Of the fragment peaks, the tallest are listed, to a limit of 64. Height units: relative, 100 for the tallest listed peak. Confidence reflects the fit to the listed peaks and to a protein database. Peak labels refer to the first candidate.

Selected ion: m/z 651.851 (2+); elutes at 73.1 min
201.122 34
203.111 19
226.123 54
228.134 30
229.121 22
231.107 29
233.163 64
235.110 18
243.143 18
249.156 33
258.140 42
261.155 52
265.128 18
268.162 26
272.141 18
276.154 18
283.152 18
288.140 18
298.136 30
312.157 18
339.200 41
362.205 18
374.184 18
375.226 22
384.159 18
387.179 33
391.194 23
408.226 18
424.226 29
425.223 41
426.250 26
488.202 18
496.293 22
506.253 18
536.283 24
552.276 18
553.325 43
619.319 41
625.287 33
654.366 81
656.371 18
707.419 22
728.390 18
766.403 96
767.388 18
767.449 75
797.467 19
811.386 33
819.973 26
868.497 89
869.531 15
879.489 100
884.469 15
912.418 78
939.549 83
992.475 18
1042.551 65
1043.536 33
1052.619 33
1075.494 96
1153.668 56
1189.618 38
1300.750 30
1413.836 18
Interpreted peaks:
mz,ion
276.154,y2+
506.253,y4+
766.403,y6+
879.489,y7+
1042.551,y8+
1189.618,y9+
424.226,b3+
797.467,b6+
233.163,a2+
Matches:
1. IFYIFLTEEK (firm)
Mods: none
Theoretical neutral mass: 1301.6907 Da
Matched intensity: 20%
Bonds covered: 6 of 9
Neutral mass: 1301.687 Da

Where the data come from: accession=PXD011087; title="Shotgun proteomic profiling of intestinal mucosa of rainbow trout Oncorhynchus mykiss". The biological material was derived from Oncorhynchus mykiss. Rainbow trout were bath-exposed to Yersinia ruckeri biotype 1 (CSF007-82) or biotype 2 (A7959-11), or mock-exposed to sterile broth, and the posterior intestinal mucosa was sampled to profile proteome changes. Pools of three fish form three biological replicates per group; these runs are the information-dependent acquisition runs at 3 days post exposure. The sample: material: posterior intestinal mucosa; treatment: Yersinia ruckeri biotype 2 (A7959-11) bath exposure; time: 3 days post exposure; extract: FASP tryptic digest. The protein sample was treated with trypsin for digestion. Instrument = TripleTOF 5600.